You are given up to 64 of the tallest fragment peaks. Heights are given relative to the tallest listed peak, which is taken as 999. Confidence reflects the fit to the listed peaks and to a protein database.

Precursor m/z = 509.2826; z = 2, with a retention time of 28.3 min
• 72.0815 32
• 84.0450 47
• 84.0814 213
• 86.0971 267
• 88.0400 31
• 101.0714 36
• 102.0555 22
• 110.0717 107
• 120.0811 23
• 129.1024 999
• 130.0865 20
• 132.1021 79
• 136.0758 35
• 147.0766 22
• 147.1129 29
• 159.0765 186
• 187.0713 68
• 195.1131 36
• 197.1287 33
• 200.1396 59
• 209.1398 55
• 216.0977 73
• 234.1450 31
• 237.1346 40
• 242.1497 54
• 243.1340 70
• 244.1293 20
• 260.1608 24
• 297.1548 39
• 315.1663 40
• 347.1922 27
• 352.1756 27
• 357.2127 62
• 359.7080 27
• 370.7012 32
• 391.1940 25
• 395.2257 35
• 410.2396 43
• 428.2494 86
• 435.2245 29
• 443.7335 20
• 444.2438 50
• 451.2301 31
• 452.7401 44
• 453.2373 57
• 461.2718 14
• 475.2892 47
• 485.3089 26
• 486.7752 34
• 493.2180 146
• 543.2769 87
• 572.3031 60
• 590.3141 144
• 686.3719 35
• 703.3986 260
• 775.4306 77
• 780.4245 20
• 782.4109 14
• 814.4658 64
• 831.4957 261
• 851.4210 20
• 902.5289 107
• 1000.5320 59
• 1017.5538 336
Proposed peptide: DAKLDKSQI
Estimated probability: 99%
Chemical formula: C43H76N12O16; Precursor mass error: +0.4 ppm; Intensity explained: 59%; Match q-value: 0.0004; Species: Homo sapiens; Precursor neutral mass: 1016.551 Da; Residues whose order the peaks leave open: none
Peak identities: y1 (132.10), y2 (260.16), y3 (347.19), y4 (475.29), y5 (590.31), y6 (703.40), y7 (831.50), y8 (902.53), b2 (187.07), b3 (315.17), b4 (428.25), b5 (543.28), b8²⁺ (443.73), y2-H2O (242.15), y2-NH3 (243.13), y5-H2O (572.30), y6-NH3 (686.37), y7-NH3 (814.47), b3-H2O (297.15), b4-H2O (410.24), b7-H2O²⁺ (370.70), b8-NH3²⁺ (435.22), a1 (88.04), a2 (159.08), precursor (1017.55), AK internal (200.14), SQ internal (216.10), DK internal (244.13), KLD internal (357.21), LDKS internal (444.24), KLDK internal (485.31), immonium Q-NH3 (84.05), immonium K-NH3 (84.08), immonium L/I (86.10), immonium Q (101.07)

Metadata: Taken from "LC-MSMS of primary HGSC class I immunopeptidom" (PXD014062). The sample was prepared from Homo sapiens. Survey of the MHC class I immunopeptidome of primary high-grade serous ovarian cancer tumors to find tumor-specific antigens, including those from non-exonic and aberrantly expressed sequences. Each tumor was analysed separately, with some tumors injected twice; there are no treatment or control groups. Note that the peptides were measured with no protease digestion. Instrument | Q Exactive HF.